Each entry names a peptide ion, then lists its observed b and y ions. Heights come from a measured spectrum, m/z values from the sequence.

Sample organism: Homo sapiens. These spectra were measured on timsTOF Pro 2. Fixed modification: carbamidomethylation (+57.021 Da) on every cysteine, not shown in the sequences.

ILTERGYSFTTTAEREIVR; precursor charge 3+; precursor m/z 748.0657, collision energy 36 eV
> mass=336.711;height=39 (y5(2+))
> mass=387.271;height=29 (y3)
> mass=401.233;height=49 (y6(2+))
> mass=436.751;height=57 (y7(2+))
> mass=516.314;height=39 (y4)
> mass=613.367;height=49 (b5)
> mass=705.373;height=48 (y12(2+))
> mass=786.904;height=38 (y13(2+))
> mass=815.415;height=21 (y14(2+))
> mass=872.495;height=40 (y7)
> mass=893.466;height=10 (y15(2+))
> mass=928.463;height=47 (b16(2+))
> mass=985.005;height=100 (b17(2+))
> mass=1034.539;height=57 (b18(2+))
> mass=1067.552;height=24 (b9)
> mass=1168.600;height=10 (b10)

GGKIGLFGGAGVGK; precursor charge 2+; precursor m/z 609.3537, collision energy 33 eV
> mass=204.134;height=7 (y2)
> mass=243.145;height=18 (b3)
> mass=303.203;height=13 (y3)
> mass=356.229;height=22 (b4)
> mass=360.224;height=44 (y4)
> mass=413.251;height=34 (b5)
> mass=431.261;height=24 (y5)
> mass=488.283;height=32 (y6)
> mass=526.335;height=7 (b6)
> mass=545.304;height=27 (y7)
> mass=673.403;height=13 (b7)
> mass=692.373;height=100 (y8)
> mass=730.425;height=14 (b8)
> mass=805.457;height=19 (y9)
> mass=858.483;height=23 (b10)
> mass=862.478;height=50 (y10)
> mass=915.505;height=19 (b11)
> mass=975.562;height=27 (y11)
> mass=1014.573;height=7 (b12)
> mass=1071.595;height=20 (b13)

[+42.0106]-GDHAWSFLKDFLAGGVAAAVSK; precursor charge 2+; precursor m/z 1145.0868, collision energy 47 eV
> mass=404.250;height=85 (y4)
> mass=423.162;height=76 (b4)
> mass=475.287;height=22 (y5)
> mass=609.242;height=100 (b5)
> mass=645.393;height=91 (y7)
> mass=696.274;height=48 (b6)
> mass=759.436;height=89 (y9)
> mass=830.473;height=24 (y10)
> mass=956.426;height=57 (b8)
> mass=1084.521;height=24 (b9)
> mass=1459.700;height=59 (b12)
> mass=1644.781;height=57 (b15)

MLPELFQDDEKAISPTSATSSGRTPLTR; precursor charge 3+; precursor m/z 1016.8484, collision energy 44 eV
> mass=342.185;height=51 (b3)
> mass=584.311;height=13 (b5)
> mass=716.381;height=15 (y14(2+))
> mass=731.380;height=16 (b6)
> mass=851.958;height=89 (y17(2+))
> mass=916.005;height=100 (y18(2+))
> mass=980.527;height=41 (y19(2+))
> mass=1038.040;height=32 (y20(2+))
> mass=1095.553;height=17 (y21(2+))
> mass=1159.583;height=39 (y22(2+))
> mass=1233.117;height=15 (y23(2+))
> mass=1233.655;height=35 (y12)
> mass=1289.659;height=67 (y24(2+))
> mass=1346.630;height=31 (b11)
> mass=1437.713;height=68 (b27(2+))

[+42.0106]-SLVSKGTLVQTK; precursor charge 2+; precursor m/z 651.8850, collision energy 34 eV
> mass=376.219;height=40 (y3)
> mass=475.287;height=74 (y4)
> mass=588.372;height=100 (y5)
> mass=689.419;height=26 (y6)
> mass=715.398;height=42 (b7)
> mass=746.441;height=73 (y7)
> mass=874.536;height=11 (y8)
> mass=927.551;height=25 (b9)
> mass=961.568;height=14 (y9)
> mass=1055.609;height=23 (b10)

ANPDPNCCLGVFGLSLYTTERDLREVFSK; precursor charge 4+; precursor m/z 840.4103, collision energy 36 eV
> mass=186.087;height=62 (b2)
> mass=383.216;height=12 (y6(2+))
> mass=398.167;height=51 (b4)
> mass=439.758;height=56 (y7(2+))
> mass=495.220;height=43 (b5)
> mass=575.322;height=28 (y9(2+))
> mass=609.263;height=38 (b6)
> mass=609.324;height=12 (y5)
> mass=740.891;height=26 (y12(2+))
> mass=765.425;height=35 (y6)
> mass=769.293;height=12 (b7)
> mass=822.423;height=74 (y13(2+))
> mass=878.509;height=26 (y7)
> mass=878.965;height=38 (y14(2+))
> mass=922.481;height=56 (y15(2+))
> mass=979.023;height=14 (y16(2+))
> mass=1007.534;height=49 (y17(2+))
> mass=1042.408;height=54 (b9)
> mass=1081.068;height=100 (y18(2+))
> mass=1099.430;height=54 (b10)
> mass=1130.602;height=39 (y19(2+))
> mass=1159.113;height=74 (y20(2+))
> mass=1198.498;height=34 (b11)
> mass=1215.655;height=70 (y21(2+))
> mass=1241.062;height=50 (b22(2+))
> mass=1295.670;height=53 (y22(2+))
> mass=1375.686;height=11 (y23(2+))
> mass=1432.707;height=30 (y24(2+))
> mass=1480.775;height=26 (y12)
> mass=1481.234;height=11 (y25(2+))

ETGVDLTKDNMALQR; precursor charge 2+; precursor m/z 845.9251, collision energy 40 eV
> mass=303.178;height=21 (y2)
> mass=387.187;height=40 (b4)
> mass=416.262;height=97 (y3)
> mass=487.299;height=70 (y4)
> mass=502.214;height=17 (b5)
> mass=615.298;height=100 (b6)
> mass=618.339;height=56 (y5)
> mass=716.346;height=59 (b7)
> mass=732.382;height=49 (y6)
> mass=847.409;height=86 (y7)
> mass=959.468;height=33 (b9)
> mass=975.504;height=35 (y8)
> mass=1076.552;height=49 (y9)
> mass=1189.636;height=40 (y10)
> mass=1304.663;height=35 (y11)

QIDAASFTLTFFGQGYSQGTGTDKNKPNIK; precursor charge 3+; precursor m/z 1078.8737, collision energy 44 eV
> mass=428.214;height=100 (b4)
> mass=499.251;height=65 (b5)
> mass=733.352;height=11 (b7)
> mass=744.394;height=23 (y14(2+))
> mass=834.399;height=30 (b8)
> mass=947.483;height=36 (b9)
> mass=1094.045;height=56 (y20(2+))
> mass=1144.569;height=10 (y21(2+))
> mass=1251.635;height=11 (y23(2+))
> mass=1318.617;height=10 (b25(2+))
> mass=1325.169;height=54 (y24(2+))

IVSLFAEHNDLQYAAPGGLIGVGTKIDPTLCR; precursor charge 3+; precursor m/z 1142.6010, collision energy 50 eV
> mass=580.808;height=92 (y10(2+))
> mass=646.334;height=63 (y5)
> mass=658.853;height=51 (y12(2+))
> mass=761.361;height=13 (y6)
> mass=801.402;height=27 (b14(2+))
> mass=836.920;height=88 (b15(2+))
> mass=874.445;height=13 (y7)
> mass=877.485;height=82 (y17(2+))
> mass=897.483;height=91 (b8)
> mass=913.004;height=94 (y18(2+))
> mass=1094.083;height=31 (y21(2+))
> mass=1126.553;height=14 (b10)
> mass=1160.609;height=64 (y10)
> mass=1208.139;height=88 (y23(2+))
> mass=1239.637;height=15 (b11)
> mass=1259.678;height=32 (y11)
> mass=1265.160;height=40 (y24(2+))
> mass=1316.699;height=32 (y12)
> mass=1333.690;height=100 (y25(2+))
> mass=1390.734;height=13 (b27(2+))
> mass=1398.211;height=51 (y26(2+))
> mass=1599.889;height=15 (y15)
> mass=1672.833;height=26 (b15)

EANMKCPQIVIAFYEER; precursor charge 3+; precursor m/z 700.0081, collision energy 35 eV
> mass=304.162;height=56 (y2)
> mass=315.130;height=12 (b3)
> mass=416.178;height=99 (b7(2+))
> mass=433.204;height=33 (y3)
> mass=446.170;height=27 (b4)
> mass=480.207;height=37 (b8(2+))
> mass=536.749;height=62 (b9(2+))
> mass=570.308;height=46 (y9(2+))
> mass=596.267;height=76 (y4)
> mass=678.344;height=63 (b12(2+))
> mass=682.864;height=12 (y11(2+))
> mass=734.296;height=12 (b6)
> mass=743.336;height=36 (y5)
> mass=814.373;height=100 (y6)
> mass=831.349;height=31 (b7)
> mass=892.447;height=30 (y14(2+))
> mass=927.457;height=57 (y7)
> mass=949.469;height=56 (y15(2+))
> mass=959.407;height=23 (b8)
> mass=962.453;height=61 (b16(2+))
> mass=1026.526;height=54 (y8)
> mass=1072.491;height=12 (b9)
> mass=1139.609;height=37 (y9)
> mass=1364.721;height=12 (y11)

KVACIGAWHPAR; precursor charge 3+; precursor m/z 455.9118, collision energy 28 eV
> mass=240.638;height=47 (y4(2+))
> mass=343.209;height=44 (y3)
> mass=454.248;height=56 (y8(2+))
> mass=480.268;height=84 (y4)
> mass=534.264;height=58 (y9(2+))
> mass=560.790;height=100 (b10(2+))
> mass=794.406;height=37 (y7)
> mass=907.490;height=16 (y8)